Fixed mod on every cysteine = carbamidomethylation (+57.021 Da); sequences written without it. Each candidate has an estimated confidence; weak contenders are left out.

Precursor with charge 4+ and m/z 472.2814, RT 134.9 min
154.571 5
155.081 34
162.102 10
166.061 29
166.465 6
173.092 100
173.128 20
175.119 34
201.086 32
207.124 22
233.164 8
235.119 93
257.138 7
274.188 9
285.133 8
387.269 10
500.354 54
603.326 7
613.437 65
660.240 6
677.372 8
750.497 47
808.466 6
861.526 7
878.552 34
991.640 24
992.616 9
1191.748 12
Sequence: AEPHFLSILQHLLLVR - confident
Modified residues: none; Formula: C89H144N24O21; Monoisotopic mass: 1885.0938 Da; Precursor mass error: +1.4 ppm; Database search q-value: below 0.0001; Protein: Protein diaphanous homolog 1 (DIAPH1, O60610); Neutral mass: 1885.096 Da; Residues whose order the peaks leave open: A1-E2, P3-L6, S7-I8
What each peak is:
y_1: 175.12
y_2: 274.19
y_3: 387.27
y_4: 500.35
y_5: 613.44
y_6: 750.50
y_7: 878.55
y_8: 991.64
y_10: 1191.75
b_2: 201.09
y_7-NH3: 861.53
a_2: 173.09
int(PH-CO): 207.12
int(PH): 235.12
int(HF-CO): 257.14
int(HF): 285.13

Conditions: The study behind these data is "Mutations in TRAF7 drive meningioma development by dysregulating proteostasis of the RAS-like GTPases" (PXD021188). Source species: Homo sapiens. Conditions of this sample: material: primary meningeal cells; extract: tryptic digest, total proteome. The enzyme used for digestion was trypsin. The spectra were recorded on Q Exactive HF.